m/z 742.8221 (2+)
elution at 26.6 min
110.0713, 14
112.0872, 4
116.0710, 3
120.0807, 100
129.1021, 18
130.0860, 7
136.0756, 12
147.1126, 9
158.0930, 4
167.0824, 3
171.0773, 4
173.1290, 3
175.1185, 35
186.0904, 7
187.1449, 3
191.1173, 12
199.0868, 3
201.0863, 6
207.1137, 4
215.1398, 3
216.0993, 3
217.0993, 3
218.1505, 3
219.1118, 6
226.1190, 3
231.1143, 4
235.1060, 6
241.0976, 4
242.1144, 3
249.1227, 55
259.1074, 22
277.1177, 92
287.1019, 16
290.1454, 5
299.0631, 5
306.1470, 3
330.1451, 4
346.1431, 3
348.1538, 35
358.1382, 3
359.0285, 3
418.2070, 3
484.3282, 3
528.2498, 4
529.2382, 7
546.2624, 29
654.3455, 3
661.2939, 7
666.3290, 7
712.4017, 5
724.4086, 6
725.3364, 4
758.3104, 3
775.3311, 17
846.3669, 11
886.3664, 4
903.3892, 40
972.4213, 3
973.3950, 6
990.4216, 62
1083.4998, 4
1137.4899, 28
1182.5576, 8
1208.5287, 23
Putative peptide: FEAFSGANDQQDR, firm
Elemental formula: C62H89N19O24
Calculated monoisotopic mass: 1483.6328 Da
Error: -2.1 ppm
Cleavages seen: 11 of 12
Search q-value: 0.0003
Species: Saccharomyces cerevisiae
Observed mass: 1483.630 Da
Order not fixed by the main ion series: F1-E2
Annotation:
imm. R-NH3: 112.09
imm. F: 120.08
y1-NH3: 158.09
y1: 175.12
AF-CO internal: 191.12
EA internal: 201.09
FS-CO internal: 207.11
SGA internal: 216.10
AF internal: 219.11
FS internal: 235.11
a2: 249.12
b2-H2O: 259.11
b2: 277.12
y2: 290.15
AFS internal: 306.15
b3-H2O: 330.15
b3: 348.15
y3: 418.21
y4-H2O: 528.25
y4-NH3: 529.24
y4: 546.26
y5: 661.29
y6-NH3: 758.31
y6: 775.33
y7: 846.37
y8-NH3: 886.37
y8: 903.39
y9-NH3: 973.40
y9: 990.42
y10: 1137.49
y11: 1208.53

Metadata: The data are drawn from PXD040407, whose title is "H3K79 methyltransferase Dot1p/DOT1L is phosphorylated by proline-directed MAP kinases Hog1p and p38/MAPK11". Sample: Saccharomyces cerevisiae. The sample: material: purified Dot1p protein (gel band). Digestion: trypsin. Spectrometer: Q Exactive HF.